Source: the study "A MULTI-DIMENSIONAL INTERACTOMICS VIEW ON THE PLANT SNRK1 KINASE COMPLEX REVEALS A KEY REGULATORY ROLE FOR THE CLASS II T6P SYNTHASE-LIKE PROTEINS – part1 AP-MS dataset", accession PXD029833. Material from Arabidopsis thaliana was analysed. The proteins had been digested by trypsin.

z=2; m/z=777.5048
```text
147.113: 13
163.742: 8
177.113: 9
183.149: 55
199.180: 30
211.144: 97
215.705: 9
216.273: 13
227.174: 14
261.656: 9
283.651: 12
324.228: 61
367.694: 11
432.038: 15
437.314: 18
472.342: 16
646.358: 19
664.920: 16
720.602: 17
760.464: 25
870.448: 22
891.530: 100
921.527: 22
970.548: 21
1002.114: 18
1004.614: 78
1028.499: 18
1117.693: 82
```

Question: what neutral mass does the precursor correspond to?
Taking the proton mass 1.00728 off the m/z and then multiplying by 2 gives 1552.995 Da.

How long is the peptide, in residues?
Residue count: 14.

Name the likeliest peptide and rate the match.
LIPLIIGAQYLIVK
Match probability: 0.99

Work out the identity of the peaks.
147.113 is y1, 183.149 is IP-28 internal, 199.180 is a2, 211.144 is IP internal, 227.174 is b2, 324.228 is b3, 437.314 is b4, 472.342 is y4, 891.530 is y8, 1004.614 is y9, 1117.693 is y10

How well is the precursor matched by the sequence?
Error -0.4 ppm vs. calculated m/z 777.5051.